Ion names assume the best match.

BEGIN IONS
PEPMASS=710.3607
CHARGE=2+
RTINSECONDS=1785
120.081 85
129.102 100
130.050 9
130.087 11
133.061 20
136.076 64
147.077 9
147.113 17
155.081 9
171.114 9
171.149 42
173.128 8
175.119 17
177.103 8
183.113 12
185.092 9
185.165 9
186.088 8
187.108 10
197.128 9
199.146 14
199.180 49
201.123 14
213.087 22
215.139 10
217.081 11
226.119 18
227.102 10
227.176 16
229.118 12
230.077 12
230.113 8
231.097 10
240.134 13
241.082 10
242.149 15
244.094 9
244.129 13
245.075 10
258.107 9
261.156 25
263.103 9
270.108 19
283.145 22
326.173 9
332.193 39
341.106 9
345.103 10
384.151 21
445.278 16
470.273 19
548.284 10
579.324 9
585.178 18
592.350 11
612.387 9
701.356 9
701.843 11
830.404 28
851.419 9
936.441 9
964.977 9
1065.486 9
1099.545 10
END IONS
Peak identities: 147.11 is y1, 261.16 is y2, 332.19 is y3, 445.28 is y4, 592.35 is y5, 936.44 is y8, 1065.49 is y9, 227.18 is b2, 129.10 is y1-H2O, 130.09 is y1-NH3, 244.13 is y2-NH3, 199.18 is a2, 701.36 is precursor-H2O(2+), 701.84 is precursor-NH3(2+), 345.10 is internal NDD, 120.08 is imm(F)
Putative peptide: ILQENDDFIANK (0.99)
Modifications: none; Formula: C62H98N16O22; Calculated monoisotopic mass: 1418.7042 Da; Error: +1.9 ppm; Explained intensity: 39%; Cleavages seen: 8 of 11; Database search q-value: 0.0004; Source protein: Triosephosphate isomerase (AA0117_g3524, A0A177D4S7); Residues: 100-111; Neutral mass: 1418.707 Da; Peptide ends: one end was not made by the enzyme; Residues whose order the peaks leave open: N5-D7

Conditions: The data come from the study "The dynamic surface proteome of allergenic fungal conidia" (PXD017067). Conditions of this sample: organism: Alternaria alternata; material: resting conidia. The sample was digested using trypsin. The instrument used was Q Exactive.